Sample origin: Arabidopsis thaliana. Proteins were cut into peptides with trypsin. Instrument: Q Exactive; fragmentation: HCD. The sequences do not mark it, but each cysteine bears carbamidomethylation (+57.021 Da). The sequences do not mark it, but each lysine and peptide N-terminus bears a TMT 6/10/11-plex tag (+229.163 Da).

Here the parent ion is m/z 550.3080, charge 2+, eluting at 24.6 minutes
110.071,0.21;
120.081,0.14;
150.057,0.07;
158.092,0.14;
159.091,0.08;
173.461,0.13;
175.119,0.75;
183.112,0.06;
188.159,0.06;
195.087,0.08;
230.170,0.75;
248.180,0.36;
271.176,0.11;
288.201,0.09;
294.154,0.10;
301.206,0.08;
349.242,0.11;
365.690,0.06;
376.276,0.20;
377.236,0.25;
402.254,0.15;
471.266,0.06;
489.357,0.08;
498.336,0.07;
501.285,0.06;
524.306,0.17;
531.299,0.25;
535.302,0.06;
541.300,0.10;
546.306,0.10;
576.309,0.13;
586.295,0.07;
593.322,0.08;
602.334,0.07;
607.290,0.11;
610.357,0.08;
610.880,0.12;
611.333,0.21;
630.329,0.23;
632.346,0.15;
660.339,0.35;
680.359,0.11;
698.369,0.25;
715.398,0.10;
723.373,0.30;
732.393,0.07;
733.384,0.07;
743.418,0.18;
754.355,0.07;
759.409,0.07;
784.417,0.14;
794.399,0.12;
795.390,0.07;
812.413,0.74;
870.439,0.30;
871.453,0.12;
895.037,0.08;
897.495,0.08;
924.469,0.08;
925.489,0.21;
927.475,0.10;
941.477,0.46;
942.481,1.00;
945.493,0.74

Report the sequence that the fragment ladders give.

The precursor, m/z 550.3080 with charge state 2+, has neutral mass 1098.601 Da.

Series: y; read from: C-terminus; start: water plus a proton (19.018):
y1 175.119: +156.101 = R
y2 288.201: +113.082 = L/I
y? 576.309: +288.108 = perhaps C(+57.02) + Q (order unknown)
y? 723.373: +147.064 = F
Spacing between the final y ion and MH+: 376.24 = F with the terminal +229.16

We read the b series from the N-terminus, starting from a proton (1.007):
b1 377.236: +376.229 = F with the terminal +229.16
b2 524.306: +147.070 = F
b3 611.333: +87.027 = S
b4 698.369: +87.036 = S
b5 812.413: +114.044 = N
b6 925.489: +113.076 = L/I
The whole peptide (MH+ - H2O) lies 156.11 above the last b ion, matching R

Peptide match FFSSNIR; calc. mass 1098.602 Da. Note that the steps do not separate L from I.

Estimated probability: 99%
Explained peaks: 120.08 is imm(F), 158.09 is y1-NH3, 175.12 is y1, 230.17 is cleaved tag, 271.18 is y2-NH3, 288.20 is y2, 349.24 is a1, 377.24 is b1, 471.27 is y4-H2O, 524.31 is b2, 541.30 is precursor-H2O 2+, 576.31 is y5, 593.32 is b3-H2O, 611.33 is b3, 680.36 is b4-H2O, 698.37 is b4, 723.37 is y6, 784.42 is a5, 794.40 is b5-H2O, 795.39 is b5-NH3, 812.41 is b5, 897.50 is a6, 925.49 is b6